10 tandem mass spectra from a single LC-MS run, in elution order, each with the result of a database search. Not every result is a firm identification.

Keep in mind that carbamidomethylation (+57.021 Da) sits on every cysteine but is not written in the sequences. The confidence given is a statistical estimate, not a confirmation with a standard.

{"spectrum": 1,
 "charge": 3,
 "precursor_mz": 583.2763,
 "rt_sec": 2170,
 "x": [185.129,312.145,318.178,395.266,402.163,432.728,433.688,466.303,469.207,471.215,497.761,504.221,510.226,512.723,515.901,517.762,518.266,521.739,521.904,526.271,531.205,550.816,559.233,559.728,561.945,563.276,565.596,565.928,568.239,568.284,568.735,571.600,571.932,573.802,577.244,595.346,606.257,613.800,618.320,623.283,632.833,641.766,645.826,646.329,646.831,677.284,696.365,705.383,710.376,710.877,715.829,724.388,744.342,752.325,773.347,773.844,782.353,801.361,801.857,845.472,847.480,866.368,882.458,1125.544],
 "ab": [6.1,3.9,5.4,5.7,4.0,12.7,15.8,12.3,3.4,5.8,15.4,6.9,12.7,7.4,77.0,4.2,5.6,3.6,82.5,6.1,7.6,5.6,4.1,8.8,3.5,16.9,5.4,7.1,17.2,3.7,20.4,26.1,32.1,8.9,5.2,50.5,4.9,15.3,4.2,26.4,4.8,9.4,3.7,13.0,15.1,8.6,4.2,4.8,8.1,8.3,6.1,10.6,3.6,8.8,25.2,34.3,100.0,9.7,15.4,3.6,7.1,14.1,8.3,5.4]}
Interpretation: LAPLAEESANETGM(ox)GNK
Match confidence: almost certain
Formula: C71H118N20O29S; Mass error: -1.3 ppm; Bond coverage: 10 of 16; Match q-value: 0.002
Assignments: 185.129 = b2 | 312.145 = y6^2 | 318.178 = y3 | 395.266 = b4 | 402.163 = int(ESAN) | 433.688 = y8^2 | 466.303 = b5 | 469.207 = y9^2 | 512.723 = y10^2 | 521.904 = y15^3 | 561.945 = prec-CH4SO^3 | 568.239 = y11-H2O^2 | 568.735 = y11-NH3^2 | 577.244 = y11^2 | 595.346 = b6 | 606.257 = y6-NH3 | 623.283 = y6 | 641.766 = y12^2 | 677.284 = y13^2 | 724.388 = b7 | 752.325 = y7 | 773.347 = y15-H2O^2 | 773.844 = y15-NH3^2 | 782.353 = y15^2 | 866.368 = y8 | 882.458 = b9 | 1125.544 = b11

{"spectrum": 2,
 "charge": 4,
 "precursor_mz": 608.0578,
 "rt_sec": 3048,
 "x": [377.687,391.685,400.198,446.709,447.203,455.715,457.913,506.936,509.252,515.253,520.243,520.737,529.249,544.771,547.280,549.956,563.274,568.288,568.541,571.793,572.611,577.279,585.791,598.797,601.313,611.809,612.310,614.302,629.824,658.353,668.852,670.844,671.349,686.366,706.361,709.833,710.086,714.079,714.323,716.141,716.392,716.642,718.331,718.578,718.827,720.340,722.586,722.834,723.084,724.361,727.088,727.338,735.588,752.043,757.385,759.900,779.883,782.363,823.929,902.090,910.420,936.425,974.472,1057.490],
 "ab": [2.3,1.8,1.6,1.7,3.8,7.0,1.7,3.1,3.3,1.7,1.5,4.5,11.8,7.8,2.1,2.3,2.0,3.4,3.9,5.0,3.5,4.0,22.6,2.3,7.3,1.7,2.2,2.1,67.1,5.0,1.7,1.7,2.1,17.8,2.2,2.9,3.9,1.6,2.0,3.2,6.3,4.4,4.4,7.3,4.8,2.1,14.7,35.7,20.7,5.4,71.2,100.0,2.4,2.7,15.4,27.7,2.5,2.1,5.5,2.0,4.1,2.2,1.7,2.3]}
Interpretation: SAVCHNLQFLGLAVDEEKNQR at M+1
Match confidence: almost certain
Formula: C103H166N32O34S; Bond coverage: 10 of 20; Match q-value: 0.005
Assignments: 391.685 = b7^2 | 400.198 = y3-NH3 | 446.709 = b8-H2O^2 | 447.203 = b8-NH3^2 | 455.715 = b8^2 | 457.913 = y12^3 | 506.936 = y13^3 | 509.252 = y8^2 | 520.243 = b9-H2O^2 | 520.737 = b9-NH3^2 | 529.249 = b9^2 | 544.771 = y9^2 | 568.288 = y19^4 | 568.541 = y19^4 iso1 | 577.279 = b10-NH3^2 | 585.791 = b10^2 | 601.313 = y10^2 | 614.302 = b11^2 | 629.824 = y11^2 | 670.844 = b12^2 | 671.349 = b12^2 iso1 | 686.366 = y12^2 | 706.361 = b13^2 | 724.361 = y18^3 | 752.043 = b20^3 | 757.385 = y19^3 | 759.900 = y13^2 | 782.363 = b7 | 823.929 = y14^2 | 910.420 = b8 | 1057.490 = b9

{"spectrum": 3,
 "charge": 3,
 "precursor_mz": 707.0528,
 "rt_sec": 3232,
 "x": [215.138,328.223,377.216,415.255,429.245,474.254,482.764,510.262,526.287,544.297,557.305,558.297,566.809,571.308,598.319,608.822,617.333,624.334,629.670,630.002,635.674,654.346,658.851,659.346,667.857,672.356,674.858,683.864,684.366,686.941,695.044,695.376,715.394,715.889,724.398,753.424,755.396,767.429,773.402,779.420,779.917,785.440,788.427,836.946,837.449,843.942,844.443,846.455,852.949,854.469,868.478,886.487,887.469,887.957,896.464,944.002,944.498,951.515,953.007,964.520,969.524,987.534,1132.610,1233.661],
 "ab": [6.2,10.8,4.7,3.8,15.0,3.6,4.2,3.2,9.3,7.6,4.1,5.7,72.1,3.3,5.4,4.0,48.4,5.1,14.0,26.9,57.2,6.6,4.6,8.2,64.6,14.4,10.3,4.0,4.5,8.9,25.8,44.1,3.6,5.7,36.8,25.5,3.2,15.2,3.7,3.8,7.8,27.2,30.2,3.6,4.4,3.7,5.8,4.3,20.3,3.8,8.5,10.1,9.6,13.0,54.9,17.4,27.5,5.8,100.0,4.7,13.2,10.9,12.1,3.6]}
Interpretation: TILSEQLTTPAQT(-h2o)PVQPQGK
Match confidence: about even
Assignments: 215.138 = b2 | 328.223 = b3 | 377.216 = y7^2 | 415.255 = b4 | 429.245 = y4 | 474.254 = y9-NH3^2 | 482.764 = y9^2 | 526.287 = b5-H2O | 544.297 = b5 | 557.305 = y5 | 558.297 = y11-NH3^2 | 566.809 = y11^2 | 608.822 = y12-NH3^2 | 617.333 = y12^2 | 635.674 = y18^3 | 654.346 = b6-H2O | 658.851 = y13-H2O^2 | 659.346 = y13-NH3^2 | 667.857 = y13^2 | 672.356 = b6 | 715.394 = y14-H2O^2 | 715.889 = y14-NH3^2 | 724.398 = y14^2 | 753.424 = y7 | 767.429 = b7-H2O | 779.420 = y15-H2O^2 | 779.917 = y15-NH3^2 | 785.440 = b7 | 788.427 = y15^2 | 843.942 = y16-H2O^2 | 844.443 = y16-NH3^2 | 852.949 = y16^2 | 868.478 = b8-H2O | 886.487 = b8 | 887.957 = y17-NH3^2 | 896.464 = y17^2 | 944.002 = y18-H2O^2 | 944.498 = y18-NH3^2 | 953.007 = y18^2 | 964.520 = y9 | 969.524 = b9-H2O | 987.534 = b9 | 1132.610 = y11 | 1233.661 = y12

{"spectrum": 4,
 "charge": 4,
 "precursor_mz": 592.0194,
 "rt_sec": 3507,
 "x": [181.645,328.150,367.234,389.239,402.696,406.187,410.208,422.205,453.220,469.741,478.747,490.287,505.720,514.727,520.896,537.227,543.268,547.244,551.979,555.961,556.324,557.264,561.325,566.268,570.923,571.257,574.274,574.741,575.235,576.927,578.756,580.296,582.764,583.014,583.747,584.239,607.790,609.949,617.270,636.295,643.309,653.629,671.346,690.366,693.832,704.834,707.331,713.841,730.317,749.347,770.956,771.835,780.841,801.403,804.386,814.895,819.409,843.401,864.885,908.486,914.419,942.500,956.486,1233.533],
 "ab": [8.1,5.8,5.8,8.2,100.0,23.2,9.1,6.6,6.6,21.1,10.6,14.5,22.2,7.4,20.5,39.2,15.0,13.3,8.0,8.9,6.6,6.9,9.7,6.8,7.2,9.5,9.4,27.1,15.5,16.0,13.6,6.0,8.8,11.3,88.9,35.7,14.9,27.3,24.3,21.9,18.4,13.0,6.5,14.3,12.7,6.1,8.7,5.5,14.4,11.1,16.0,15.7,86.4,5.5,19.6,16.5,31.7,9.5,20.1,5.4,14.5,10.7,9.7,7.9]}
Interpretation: GHEFHYSDFIPETPAVMACR at M+1
Match confidence: highly likely
Formula: C105H150N28O31S2; Bond coverage: 7 of 19; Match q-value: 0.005
Assignments: 328.150 = int(PET) | 402.696 = y7^2 | 406.187 = y3 | 453.220 = y8^2 | 520.896 = b13^3 | 537.227 = y4 | 557.264 = y10-H2O^2 | 566.268 = y10^2 | 576.927 = b15^3 | 609.949 = b16^3 | 617.270 = b10^2 | 636.295 = y5 | 653.629 = b17^3 | 707.331 = y6 | 730.317 = b12^2 | 771.835 = b13-H2O^2 | 780.841 = b13^2 | 804.386 = y7 | 864.885 = b15^2 | 914.419 = b16^2 | 1233.533 = b10

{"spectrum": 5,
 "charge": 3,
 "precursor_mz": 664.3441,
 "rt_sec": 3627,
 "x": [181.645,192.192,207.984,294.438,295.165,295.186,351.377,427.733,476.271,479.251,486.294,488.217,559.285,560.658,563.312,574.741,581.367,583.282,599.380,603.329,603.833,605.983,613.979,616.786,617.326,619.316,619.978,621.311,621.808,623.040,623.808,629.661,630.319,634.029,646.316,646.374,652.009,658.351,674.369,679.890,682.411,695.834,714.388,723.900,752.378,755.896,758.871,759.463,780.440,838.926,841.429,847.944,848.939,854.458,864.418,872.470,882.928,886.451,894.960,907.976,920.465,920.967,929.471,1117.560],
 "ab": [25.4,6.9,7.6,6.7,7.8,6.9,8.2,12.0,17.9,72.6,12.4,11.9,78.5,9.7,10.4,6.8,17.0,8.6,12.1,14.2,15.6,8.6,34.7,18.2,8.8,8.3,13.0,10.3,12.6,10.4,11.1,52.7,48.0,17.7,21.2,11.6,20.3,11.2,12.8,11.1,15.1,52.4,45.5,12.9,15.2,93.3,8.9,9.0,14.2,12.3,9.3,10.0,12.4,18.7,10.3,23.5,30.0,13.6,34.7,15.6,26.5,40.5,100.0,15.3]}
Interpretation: TVLATLGDEPKNDRPSYI at M+2
Match confidence: about even
Assignments: 295.165 = y2 | 479.251 = y4 | 486.294 = b5 | 559.285 = y15^3 | 563.312 = b11^2 | 581.367 = b6-H2O | 599.380 = b6 | 695.834 = y12^2 | 752.378 = y13^2 | 755.896 = b14^2 | 838.926 = b16-H2O^2 | 847.944 = b16^2 | 864.418 = y7 | 886.451 = y16-NH3^2 | 894.960 = y16^2 | 920.465 = b17-H2O^2 | 920.967 = b17-H2O^2 iso1 | 929.471 = b17^2

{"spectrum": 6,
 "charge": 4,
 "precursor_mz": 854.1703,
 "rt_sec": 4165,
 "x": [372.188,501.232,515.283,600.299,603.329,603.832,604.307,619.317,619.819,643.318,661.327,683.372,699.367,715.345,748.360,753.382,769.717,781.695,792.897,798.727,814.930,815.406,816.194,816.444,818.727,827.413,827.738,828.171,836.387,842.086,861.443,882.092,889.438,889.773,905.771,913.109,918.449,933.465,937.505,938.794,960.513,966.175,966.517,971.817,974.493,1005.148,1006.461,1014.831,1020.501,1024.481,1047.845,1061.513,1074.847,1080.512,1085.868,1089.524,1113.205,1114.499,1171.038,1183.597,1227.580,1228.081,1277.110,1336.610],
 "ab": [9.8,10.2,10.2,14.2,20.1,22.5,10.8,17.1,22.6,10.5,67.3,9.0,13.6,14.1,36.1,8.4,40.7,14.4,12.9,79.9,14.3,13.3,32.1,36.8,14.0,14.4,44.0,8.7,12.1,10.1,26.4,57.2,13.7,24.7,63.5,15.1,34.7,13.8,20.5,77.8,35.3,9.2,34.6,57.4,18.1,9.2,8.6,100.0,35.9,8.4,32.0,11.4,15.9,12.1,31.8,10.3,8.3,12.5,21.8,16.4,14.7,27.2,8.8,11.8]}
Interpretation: SANVEVVAYSSPAHGTSFSNEAILVISGDSGAVR plus a sodium ion in place of a proton (+21.982 Da), site not determined
Match confidence: highly likely
Assignments: 372.188 = b4 | 501.232 = b5 | 600.299 = b6 | 604.307 = y6 | 643.318 = y7-H2O | 661.327 = y7 | 699.367 = b7 | 748.360 = y8 | 753.382 = b8-NH3 | 769.717 = y23^3 | 798.727 = y24^3 | 827.738 = y25^3 | 861.443 = y9 | 882.092 = y26^3 | 905.771 = y27^3 | 933.465 = b9 | 938.794 = y28^3 | 960.513 = y10 | 971.817 = y29^3 | 1014.831 = y30^3 | 1020.501 = b10 | 1047.845 = y31^3 | 1061.513 = y21-NH3^2 | 1085.868 = y32^3 | 1089.524 = b11-H2O | 1114.499 = b22^2 | 1171.038 = b23^2 | 1227.580 = b24^2 | 1228.081 = b24^2 iso1 | 1277.110 = b25^2

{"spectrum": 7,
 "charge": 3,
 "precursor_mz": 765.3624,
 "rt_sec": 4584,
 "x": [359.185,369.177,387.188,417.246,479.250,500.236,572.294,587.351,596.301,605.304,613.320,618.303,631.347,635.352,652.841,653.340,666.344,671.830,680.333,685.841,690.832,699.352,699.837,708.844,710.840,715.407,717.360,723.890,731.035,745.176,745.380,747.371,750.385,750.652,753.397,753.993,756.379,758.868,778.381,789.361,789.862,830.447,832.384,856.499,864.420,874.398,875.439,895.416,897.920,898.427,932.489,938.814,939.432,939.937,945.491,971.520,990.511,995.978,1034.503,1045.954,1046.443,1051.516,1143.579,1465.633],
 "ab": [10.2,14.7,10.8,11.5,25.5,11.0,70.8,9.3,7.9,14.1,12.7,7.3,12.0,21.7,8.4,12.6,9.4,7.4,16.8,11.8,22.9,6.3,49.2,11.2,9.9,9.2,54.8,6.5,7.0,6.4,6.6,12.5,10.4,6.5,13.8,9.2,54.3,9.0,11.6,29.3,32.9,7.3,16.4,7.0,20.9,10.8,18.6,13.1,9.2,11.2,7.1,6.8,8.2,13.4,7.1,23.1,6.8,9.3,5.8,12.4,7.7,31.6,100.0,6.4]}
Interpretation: FQLLEM(ox)PQGDMLCQGLIER
Match confidence: more likely than not
Assignments: 417.246 = y3 | 587.351 = y5 | 631.347 = b5 | 715.407 = y6 | 750.385 = a6 | 758.868 = y13^2 | 778.381 = b6 | 832.384 = y14^2 | 875.439 = b7

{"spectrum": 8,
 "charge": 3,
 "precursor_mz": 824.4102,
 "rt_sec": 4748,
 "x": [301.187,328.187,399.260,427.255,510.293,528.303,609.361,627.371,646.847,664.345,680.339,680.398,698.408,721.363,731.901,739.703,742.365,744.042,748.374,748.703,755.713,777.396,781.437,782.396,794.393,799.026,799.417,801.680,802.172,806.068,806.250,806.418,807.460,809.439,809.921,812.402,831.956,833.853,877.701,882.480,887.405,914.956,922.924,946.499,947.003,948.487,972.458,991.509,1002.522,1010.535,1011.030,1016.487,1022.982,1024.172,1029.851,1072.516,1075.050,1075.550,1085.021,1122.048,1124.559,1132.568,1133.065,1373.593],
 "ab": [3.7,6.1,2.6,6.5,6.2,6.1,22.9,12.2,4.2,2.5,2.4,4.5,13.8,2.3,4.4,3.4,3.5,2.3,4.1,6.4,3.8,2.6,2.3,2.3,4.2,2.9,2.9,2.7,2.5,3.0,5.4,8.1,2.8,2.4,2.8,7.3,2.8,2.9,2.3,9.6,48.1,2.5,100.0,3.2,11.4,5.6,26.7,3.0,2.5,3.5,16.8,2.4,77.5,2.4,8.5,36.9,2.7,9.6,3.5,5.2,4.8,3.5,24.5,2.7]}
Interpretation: N(deam)LVVTVAEPTFEATQQMMAHPR
Match confidence: highly likely
Formula: C107H171N29O34S2; Mass error: +4.2 ppm; Bond coverage: 6 of 21; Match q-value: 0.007
Assignments: 328.187 = b3 | 399.260 = a4 | 427.255 = b4 | 510.293 = b5-H2O | 528.303 = b5 | 609.361 = b6-H2O | 627.371 = b6 | 680.398 = b7-H2O | 698.408 = b7 | 748.374 = y20^3 | 748.703 = y20^3 iso1 | 809.439 = b8-H2O | 887.405 = y15^2 | 922.924 = y16^2 | 972.458 = y17^2 | 1022.982 = y18^2 | 1072.516 = y19^2 | 1122.048 = y20^2

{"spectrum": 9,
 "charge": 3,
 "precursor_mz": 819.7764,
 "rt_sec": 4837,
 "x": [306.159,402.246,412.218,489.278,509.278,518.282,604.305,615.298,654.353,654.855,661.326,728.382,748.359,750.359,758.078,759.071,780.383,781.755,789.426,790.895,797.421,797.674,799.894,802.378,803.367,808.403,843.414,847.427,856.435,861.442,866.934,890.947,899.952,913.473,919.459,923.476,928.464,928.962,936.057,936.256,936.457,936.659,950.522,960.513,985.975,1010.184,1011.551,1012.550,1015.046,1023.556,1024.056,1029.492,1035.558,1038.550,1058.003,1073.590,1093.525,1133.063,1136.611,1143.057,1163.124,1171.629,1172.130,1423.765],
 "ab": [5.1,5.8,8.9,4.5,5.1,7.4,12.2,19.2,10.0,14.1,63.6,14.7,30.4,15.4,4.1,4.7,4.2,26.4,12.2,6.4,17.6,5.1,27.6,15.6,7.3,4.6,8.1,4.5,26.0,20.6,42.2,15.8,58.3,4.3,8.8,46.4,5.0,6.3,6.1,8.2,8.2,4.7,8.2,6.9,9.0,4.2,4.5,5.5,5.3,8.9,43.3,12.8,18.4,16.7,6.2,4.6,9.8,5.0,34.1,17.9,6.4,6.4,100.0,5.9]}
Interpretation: GTTVIHQQGLPPLSNLELFPQAP
Match confidence: about even
Assignments: 412.218 = y4 | 509.278 = b10-H2O^2 | 518.282 = b10^2 | 1015.046 = b19-NH3^2 | 1023.556 = b19^2 | 1035.558 = b10 | 1163.124 = b22-NH3^2 | 1171.629 = b22^2

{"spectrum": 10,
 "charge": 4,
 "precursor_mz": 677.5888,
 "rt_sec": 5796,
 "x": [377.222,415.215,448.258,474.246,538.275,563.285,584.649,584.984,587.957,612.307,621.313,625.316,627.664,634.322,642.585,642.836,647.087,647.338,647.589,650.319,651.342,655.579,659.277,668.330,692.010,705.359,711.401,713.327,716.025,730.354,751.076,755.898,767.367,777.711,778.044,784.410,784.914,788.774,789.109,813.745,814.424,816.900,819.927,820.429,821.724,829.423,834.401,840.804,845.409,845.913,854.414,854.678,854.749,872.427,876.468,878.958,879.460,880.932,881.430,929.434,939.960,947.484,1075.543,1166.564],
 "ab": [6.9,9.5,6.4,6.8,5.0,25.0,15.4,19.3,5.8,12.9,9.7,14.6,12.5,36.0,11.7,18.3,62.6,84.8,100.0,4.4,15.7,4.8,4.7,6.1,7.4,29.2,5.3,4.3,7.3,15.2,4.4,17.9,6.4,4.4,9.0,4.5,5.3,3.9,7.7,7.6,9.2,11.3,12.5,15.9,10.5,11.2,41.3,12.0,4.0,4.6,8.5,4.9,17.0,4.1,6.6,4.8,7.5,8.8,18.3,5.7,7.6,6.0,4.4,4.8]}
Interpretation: MQ(deam)QEALGMVETKGLTAAIEAADAMVK
Match confidence: about even
Other contenders: MQQ(deam)EALGMVETKGLTAAIEAADAMVK [less likely]
Assignments for the first candidate: 377.222 = y3 | 448.258 = y4 | 474.246 = y9^2 | 563.285 = y5 | 634.322 = y6 | 705.359 = y7 | 834.401 = y8 | 845.409 = b16^2 | 845.913 = b16^2 iso1 | 880.932 = b17^2 | 881.430 = b17^2 iso1 | 947.484 = y9

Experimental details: Biological source: Salmonella enterica subsp. enterica serovar Typhimurium str. LT2. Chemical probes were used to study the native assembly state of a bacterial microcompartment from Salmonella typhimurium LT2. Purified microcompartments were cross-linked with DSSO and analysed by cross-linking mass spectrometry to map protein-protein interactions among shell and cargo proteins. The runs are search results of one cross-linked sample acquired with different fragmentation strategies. Conditions of this sample: strain: LT2; treatment: DSSO cross-linker. Enzymatic digestion was performed using trypsin. Instrument and fragmentation method: Orbitrap Fusion Lumos, CID.